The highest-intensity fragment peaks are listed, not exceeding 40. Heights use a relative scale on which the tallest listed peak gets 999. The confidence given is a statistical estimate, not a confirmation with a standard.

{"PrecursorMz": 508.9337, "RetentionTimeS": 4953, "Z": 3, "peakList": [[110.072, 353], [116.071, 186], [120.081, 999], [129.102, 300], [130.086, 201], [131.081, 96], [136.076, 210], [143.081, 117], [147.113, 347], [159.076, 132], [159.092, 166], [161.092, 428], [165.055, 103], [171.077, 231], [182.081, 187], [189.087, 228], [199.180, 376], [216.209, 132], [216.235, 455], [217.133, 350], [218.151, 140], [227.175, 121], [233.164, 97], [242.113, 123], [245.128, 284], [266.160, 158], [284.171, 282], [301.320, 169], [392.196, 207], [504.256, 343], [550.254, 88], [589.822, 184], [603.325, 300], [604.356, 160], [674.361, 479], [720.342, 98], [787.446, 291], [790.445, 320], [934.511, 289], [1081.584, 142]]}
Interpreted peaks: [(147.113, "y1"), (284.171, "y2"), (504.256, "y4"), (603.325, "y5"), (674.361, "y6"), (787.446, "y7"), (934.511, "y8"), (1081.584, "y9"), (589.822, "y10^2"), (189.087, "b2"), (129.102, "y1-18"), (130.086, "y1-17"), (266.160, "y2-18"), (171.077, "b2-18"), (242.113, "b3-18"), (161.092, "a2"), (131.081, "internal SA-28"), (159.076, "internal SA"), (217.133, "internal PF-28"), (245.128, "internal PF"), (392.196, "internal PFF"), (110.072, "immonium H"), (120.081, "immonium F"), (136.076, "immonium Y")]
Potential peptides:
* TSASPFFLAVGYHK: 99%
Modifications: none; Formula: C73H105N17O19; Theoretical neutral mass: 1523.7773 Da; Intensity explained: 70%; From protein: Iduronate 2-sulfatase (Ids, Q08890); Residues the ladder does not order: T1-S2, A3-S4, G11-Y12

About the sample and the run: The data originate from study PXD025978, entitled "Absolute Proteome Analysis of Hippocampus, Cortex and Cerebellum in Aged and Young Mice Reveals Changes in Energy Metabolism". This one is from Mus musculus. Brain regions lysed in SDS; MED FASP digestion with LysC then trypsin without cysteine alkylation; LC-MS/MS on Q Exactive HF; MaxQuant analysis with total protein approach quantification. Sample conditions: strain: C57BL/10J; extract: SDS lysate, MED FASP LysC and trypsin digest. Digestion of the proteins employed trypsin. The peptide ions were fragmented by HCD; the mass spectrometer was Q Exactive HF.